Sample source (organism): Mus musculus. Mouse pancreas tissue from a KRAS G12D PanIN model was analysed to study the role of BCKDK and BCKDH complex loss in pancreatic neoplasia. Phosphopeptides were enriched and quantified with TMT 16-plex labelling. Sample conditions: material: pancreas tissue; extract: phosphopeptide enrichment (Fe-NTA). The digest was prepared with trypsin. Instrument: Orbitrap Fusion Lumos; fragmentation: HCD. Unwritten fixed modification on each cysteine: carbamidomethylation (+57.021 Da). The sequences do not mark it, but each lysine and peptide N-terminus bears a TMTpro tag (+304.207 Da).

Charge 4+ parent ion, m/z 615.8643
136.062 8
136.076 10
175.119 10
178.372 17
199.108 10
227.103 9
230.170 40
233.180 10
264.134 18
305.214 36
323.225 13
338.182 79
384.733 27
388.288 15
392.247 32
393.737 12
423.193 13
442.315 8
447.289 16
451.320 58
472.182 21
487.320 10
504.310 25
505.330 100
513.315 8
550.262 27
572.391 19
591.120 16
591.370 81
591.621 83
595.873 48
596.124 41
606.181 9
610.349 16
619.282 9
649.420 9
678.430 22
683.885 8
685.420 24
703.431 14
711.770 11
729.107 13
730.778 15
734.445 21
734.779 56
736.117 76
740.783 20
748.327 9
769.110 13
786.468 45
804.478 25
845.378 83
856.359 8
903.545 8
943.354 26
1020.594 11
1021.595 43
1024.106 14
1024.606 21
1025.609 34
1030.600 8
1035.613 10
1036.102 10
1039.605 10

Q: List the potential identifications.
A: SKS(ph)NPDFLKK (confidence 95%)

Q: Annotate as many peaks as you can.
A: 305.214: intact tag | 392.247: b(1) | 442.315: y(2)++ | 447.289: b(3)-H3PO4++ | 451.320: y(1) | 504.310: b(4)-H3PO4++ | 572.391: y(4)++ | 591.370: prec-H3PO4++++ | 591.621: prec-H3PO4++++ isotope | 610.349: b(6)-H3PO4++ | 678.430: y(6)++ | 683.885: b(7)-H3PO4++